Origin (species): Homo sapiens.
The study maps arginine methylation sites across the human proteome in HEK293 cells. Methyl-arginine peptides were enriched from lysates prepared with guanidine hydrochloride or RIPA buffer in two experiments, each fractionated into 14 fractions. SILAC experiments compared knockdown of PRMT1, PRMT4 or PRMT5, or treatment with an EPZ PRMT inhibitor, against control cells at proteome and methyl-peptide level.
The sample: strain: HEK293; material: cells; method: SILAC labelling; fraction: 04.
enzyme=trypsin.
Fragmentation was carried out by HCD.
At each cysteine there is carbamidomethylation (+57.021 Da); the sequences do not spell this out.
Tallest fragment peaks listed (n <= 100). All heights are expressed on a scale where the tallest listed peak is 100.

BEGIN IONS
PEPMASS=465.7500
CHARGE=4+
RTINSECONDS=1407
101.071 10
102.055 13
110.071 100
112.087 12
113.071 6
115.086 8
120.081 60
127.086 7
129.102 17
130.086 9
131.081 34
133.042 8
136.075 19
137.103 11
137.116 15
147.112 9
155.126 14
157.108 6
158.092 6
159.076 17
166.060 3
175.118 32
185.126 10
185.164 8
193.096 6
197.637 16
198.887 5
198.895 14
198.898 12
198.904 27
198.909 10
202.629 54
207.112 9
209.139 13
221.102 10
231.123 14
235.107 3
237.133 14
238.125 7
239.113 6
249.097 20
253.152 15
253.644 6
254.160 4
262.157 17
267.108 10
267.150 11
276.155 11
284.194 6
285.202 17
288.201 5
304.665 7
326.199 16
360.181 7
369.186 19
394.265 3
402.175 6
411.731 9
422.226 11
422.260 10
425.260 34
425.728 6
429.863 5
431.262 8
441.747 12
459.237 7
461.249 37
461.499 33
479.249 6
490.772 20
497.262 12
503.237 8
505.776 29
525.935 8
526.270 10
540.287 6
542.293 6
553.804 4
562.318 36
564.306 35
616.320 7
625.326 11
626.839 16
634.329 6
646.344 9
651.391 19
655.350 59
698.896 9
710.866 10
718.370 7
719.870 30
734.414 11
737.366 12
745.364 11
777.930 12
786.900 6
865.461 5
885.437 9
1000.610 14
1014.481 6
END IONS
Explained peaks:
101.071: Imm-Q
102.055: Imm-E
110.071: Imm-H
112.087: Imm-R-NH3
157.108: y(1)-H2O
158.092: y(1)-NH3
175.118: y(1)
202.629: b(3)-H2O 2+
239.113: int HE-CO
249.097: int HE-H2O
267.108: int HE
267.150: b(4)-H2O 2+
276.155: b(4) 2+
285.202: b(2)
288.201: y(2)
304.665: b(5) 2+
360.181: b(6)-H2O 2+
369.186: b(6) 2+
394.265: a(3)
422.260: b(3)
425.260: y(3)
425.728: b(7) 2+
441.747: y(7) 2+
461.249: p-H2O 4+
461.499: p-NH3 4+
479.249: b(12) 3+
497.262: y(8)-NH3 2+
505.776: y(8) 2+
525.935: y(13) 3+
526.270: y(13) 3+ 13C
540.287: y(4)
553.804: y(9)-NH3 2+
562.318: y(9) 2+
626.839: y(10) 2+
646.344: y(11)-H2O 2+
655.350: y(11) 2+
710.866: y(12)-H2O 2+
718.370: b(12) 2+
719.870: y(12) 2+
737.366: b(6)
786.900: b(13) 2+
865.461: y(7)-NH3
Proposed sequence: RKHEGELQSVRDHLR
ID confidence: 90%
Other contenders: none found
PTMs: none
Monoisotopic mass: 1858.9874 Da
Mass error: -8.9 ppm
Cleavages seen: 11 of 14
Organism: Homo sapiens
Residues the ladder does not order: R1-K2, S9-R11